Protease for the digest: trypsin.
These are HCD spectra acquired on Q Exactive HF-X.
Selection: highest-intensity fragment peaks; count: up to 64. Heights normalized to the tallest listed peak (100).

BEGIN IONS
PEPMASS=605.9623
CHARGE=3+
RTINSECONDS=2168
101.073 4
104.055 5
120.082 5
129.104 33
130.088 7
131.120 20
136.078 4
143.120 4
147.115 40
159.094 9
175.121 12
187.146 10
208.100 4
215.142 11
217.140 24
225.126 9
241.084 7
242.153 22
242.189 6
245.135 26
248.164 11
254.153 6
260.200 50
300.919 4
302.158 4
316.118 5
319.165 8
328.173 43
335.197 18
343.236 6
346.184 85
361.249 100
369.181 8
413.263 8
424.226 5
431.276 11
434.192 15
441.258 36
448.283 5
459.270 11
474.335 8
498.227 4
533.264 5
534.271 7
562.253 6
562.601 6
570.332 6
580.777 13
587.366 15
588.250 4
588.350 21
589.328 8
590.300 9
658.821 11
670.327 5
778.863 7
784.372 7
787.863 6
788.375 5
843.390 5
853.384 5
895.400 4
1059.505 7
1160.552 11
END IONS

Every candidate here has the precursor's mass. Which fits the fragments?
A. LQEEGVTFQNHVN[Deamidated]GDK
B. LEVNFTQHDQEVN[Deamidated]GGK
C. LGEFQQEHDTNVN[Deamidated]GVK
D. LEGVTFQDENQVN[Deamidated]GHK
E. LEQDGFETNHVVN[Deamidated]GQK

Select A (LQEEGVTFQNHVN[Deamidated]GDK). Per candidate, the matched b and y ions number 12 for A, 1 for B, 1 for C, 1 for D and 1 for E.

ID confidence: very high
Ions assigned: 147.12 (y(1)), 129.10 (y(1)-H2O), 242.15 (b(2)), 434.19 (y(4)), 580.78 (y(10)²⁺), 1160.55 (y(10)), 658.82 (y(12)²⁺), 225.13 (b(2)-NH3), 319.17 (y(3)), 1059.51 (y(9)), 130.09 (y(1)-NH3), 784.37 (y(7)), 778.86 (y(14)-H2O²⁺), 787.86 (y(14)²⁺), 533.26 (y(5)), 670.33 (y(6)), 843.39 (y(15)-NH3²⁺), 120.08 (immonium F), 316.12 (EEG internal), 101.07 (immonium Q), 895.40 (y(8)-NH3)